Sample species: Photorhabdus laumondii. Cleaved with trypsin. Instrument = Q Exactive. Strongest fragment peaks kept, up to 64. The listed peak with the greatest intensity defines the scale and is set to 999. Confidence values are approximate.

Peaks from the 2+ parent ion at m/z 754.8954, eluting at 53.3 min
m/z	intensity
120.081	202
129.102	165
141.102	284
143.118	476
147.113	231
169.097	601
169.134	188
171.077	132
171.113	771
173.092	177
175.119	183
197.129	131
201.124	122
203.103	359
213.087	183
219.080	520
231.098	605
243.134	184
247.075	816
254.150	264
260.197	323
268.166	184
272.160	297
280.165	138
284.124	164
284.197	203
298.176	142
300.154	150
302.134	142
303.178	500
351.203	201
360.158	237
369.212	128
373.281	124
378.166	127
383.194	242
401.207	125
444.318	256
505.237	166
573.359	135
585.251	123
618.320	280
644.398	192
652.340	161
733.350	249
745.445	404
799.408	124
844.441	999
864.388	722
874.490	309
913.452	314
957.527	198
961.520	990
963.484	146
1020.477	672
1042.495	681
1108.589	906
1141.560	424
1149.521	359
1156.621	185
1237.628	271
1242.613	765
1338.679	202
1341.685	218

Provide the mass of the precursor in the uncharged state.
1507.776 Da; that is (m/z − 1.00728) times 2.

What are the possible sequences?
VATEFSETAEAILK (firm)

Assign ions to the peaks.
{"120.08": "Imm-F", "129.10": "y1-H2O", "143.12": "a2", "147.11": "y1", "171.11": "b2", "254.15": "b3-H2O", "260.20": "y2", "272.16": "b3", "284.12": "int(ATE-H2O)", "302.13": "int(ATE)", "373.28": "y3", "378.17": "int(TEF)", "383.19": "b4-H2O", "401.21": "b4", "444.32": "y4", "573.36": "y5", "644.40": "y6", "745.45": "y7", "874.49": "y8", "961.52": "y9", "1108.59": "y10", "1237.63": "y11", "1338.68": "y12"}
Another precursor seems to contribute: DMLEGVMDISDQR [z=2] - y1 175.12, b2 247.08, y2 303.18, b3 360.16, y4 505.24, y5 618.32, y6 733.35, y7 864.39, y9 1020.48, y10 1149.52